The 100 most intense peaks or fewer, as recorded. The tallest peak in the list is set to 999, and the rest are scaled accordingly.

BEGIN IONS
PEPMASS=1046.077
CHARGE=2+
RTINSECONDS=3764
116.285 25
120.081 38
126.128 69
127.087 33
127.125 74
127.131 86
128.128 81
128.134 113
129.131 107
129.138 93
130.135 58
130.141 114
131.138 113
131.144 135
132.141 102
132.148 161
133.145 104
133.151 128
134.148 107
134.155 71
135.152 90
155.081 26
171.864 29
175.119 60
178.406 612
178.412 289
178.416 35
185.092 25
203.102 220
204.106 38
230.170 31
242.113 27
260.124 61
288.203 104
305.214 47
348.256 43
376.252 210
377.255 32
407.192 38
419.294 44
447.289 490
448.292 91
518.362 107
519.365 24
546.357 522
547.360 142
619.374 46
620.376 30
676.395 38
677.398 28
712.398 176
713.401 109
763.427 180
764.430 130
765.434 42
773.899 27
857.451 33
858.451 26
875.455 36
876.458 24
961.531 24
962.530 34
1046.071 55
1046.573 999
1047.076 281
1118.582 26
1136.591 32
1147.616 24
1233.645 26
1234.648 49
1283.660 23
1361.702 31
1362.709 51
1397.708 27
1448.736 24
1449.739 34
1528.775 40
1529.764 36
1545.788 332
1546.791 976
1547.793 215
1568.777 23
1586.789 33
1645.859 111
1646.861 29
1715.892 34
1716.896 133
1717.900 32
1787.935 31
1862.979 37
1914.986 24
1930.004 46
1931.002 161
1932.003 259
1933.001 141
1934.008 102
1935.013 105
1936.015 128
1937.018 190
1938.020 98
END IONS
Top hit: [+304.2071]-AAVPSGASTGIYEALE[-18.0106]LR
Conf.: low, 45%
Other possibilities: [+304.2071]-AAVPSGASTGIYE[-18.0106]ALELR (low, 40%)
Localization is not certain.
Precursor neutral mass: 2090.139 Da
Annotated peaks for the leading candidate: 126.128 reporter; 127.125 reporter; 127.131 reporter; 128.128 reporter; 128.134 reporter; 129.131 reporter; 129.138 reporter; 130.135 reporter; 130.141 reporter; 131.138 reporter; 131.144 reporter; 132.141 reporter; 132.148 reporter; 133.145 reporter; 133.151 reporter; 134.148 reporter; 134.155 reporter; 135.152 reporter; 175.119 y1; 242.113 int PSG; 260.124 int AST; 288.203 y2; 305.214 whole tag; 348.256 a1; 376.252 b1; 377.255 b1 isotope; 419.294 a2; 447.289 b2; 448.292 b2 isotope; 518.362 a3; 519.365 a3 isotope; 546.357 b3; 547.360 b3 isotope; 712.398 y6; 713.401 y6 isotope; 857.451 y7-18; 858.451 y7-18 isotope; 875.455 y7; 876.458 y7 isotope; 1046.071 precursor(2+); 1233.645 y11; 1361.702 y13; 1362.709 y13 isotope; 1448.736 y14; 1449.739 y14 isotope; 1528.775 y15-17; 1545.788 y15; 1715.892 y17

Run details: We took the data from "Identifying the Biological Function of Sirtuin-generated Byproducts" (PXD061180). Material from Homo sapiens was analysed. Experimental condition: strain: HCT116; material: cell lysate; extract: soluble fraction after 48-58 °C heat gradient; multiplexed treatments: water control, O-acetyl-ADP-ribose, ADP-ribose, nicotinamide, NAD, AMP (1 mM each). Proteins were cut into peptides with trypsin. Run on Orbitrap Fusion Lumos, fragmented with HCD.